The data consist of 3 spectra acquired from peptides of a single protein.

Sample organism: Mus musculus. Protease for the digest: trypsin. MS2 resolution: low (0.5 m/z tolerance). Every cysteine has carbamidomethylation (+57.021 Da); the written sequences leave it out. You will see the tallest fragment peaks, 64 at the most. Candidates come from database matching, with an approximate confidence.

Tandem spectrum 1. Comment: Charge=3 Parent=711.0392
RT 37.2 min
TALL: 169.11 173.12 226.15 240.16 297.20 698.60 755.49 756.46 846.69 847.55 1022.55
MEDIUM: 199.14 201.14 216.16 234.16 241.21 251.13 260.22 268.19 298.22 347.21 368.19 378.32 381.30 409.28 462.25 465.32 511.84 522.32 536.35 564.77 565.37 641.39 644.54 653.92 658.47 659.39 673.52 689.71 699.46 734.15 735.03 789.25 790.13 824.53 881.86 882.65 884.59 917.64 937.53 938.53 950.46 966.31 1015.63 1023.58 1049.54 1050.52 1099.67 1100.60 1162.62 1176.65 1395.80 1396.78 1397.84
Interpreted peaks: y2+ +SK at 234.16, y3+ +L at 347.21, y4+ +D at 462.25, y6+ +PV at 658.47, y7+ +P at 755.49, y7++ at 378.32, y8+ +E at 884.59, y10+ +SQ at 1099.67, y13+ +PAK at 1395.80, y13++ at 698.60, y14++ +A at 734.15, y16++ +PQ at 846.69, y16+++ at 564.77, y18++ +AA at 917.64, y19++ +P at 966.31, y19+++ at 644.54, b2+ +AE at 201.14, y2-H2O+ at 216.16, a2+ at 173.12, y6+ iso1 at 659.39, y7+ iso1 at 756.46, y10+ iso1 at 1100.60, y13+ iso1 at 1396.78
Candidate: AEPAAPQAPAKSQEPPVDLSK
Est. probability: 0.99

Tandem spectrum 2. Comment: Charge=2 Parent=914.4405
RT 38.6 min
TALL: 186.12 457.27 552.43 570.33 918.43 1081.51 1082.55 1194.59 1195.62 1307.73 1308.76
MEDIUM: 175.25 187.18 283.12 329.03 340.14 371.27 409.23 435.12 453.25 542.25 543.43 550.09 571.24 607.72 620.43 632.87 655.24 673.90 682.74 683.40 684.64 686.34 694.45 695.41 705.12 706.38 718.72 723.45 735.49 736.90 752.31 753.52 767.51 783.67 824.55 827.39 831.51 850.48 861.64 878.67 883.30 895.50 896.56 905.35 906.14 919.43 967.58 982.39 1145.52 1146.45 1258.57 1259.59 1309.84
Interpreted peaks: y1+ +R at 175.25, y3+ +LM(+15.99) at 435.12, y7+ at 895.50, y8+ +S at 982.39, y9+ +Y at 1145.52, y10+ +L at 1258.57, y11++ +I at 686.34, b4+ at 329.03, b5+ +K at 457.27, b6+ +I at 570.33, b7+ +L at 683.40, a6+ at 542.25, b15++ or y14-H2O++ at 827.39, precursor-H2O++ at 905.35, b6+ iso1 at 571.24, y9+ iso1 at 1146.45, y10+ iso1 at 1259.59
Candidate: VGDGKILYSQCGDLM(+15.99)R
Est. probability: 0.99

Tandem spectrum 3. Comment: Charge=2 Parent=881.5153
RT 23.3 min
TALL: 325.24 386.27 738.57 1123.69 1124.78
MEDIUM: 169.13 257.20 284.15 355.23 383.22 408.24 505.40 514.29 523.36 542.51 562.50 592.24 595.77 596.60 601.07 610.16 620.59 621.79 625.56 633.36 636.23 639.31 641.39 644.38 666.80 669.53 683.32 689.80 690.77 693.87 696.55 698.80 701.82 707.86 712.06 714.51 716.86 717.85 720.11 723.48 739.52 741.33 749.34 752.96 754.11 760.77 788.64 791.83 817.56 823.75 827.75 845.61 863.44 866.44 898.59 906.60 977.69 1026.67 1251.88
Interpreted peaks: y4+ at 386.27, y5+ +K at 514.29, y7+ +IS at 714.51, y9+ +PS at 898.59, y11+ +AG at 1026.67, y12+ +P at 1123.69, y12++ at 562.50, y13+ +K at 1251.88, y16++ +PVK at 788.64, b3+ +DAP at 284.15, b4+ +V at 383.22, b6+ +KK at 639.31, y7-H2O+ at 696.55, b2-H2O+ at 169.13, a4+ at 355.23, y12+ iso1 at 1124.78
Candidate: DAPVKKPAGPSISKPAAK
Est. probability: 0.99

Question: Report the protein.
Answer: Myosin light chain 6B (Myl6b, Q8CI43).

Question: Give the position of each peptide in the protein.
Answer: DAPVKKPAGPSISKPAAK (6-23), AEPAAPQAPAKSQEPPVDLSK (35-55), VGDGKILYSQCGDLMR (78-93).

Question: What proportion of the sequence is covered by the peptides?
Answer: 55 of 207 residues covered (27%).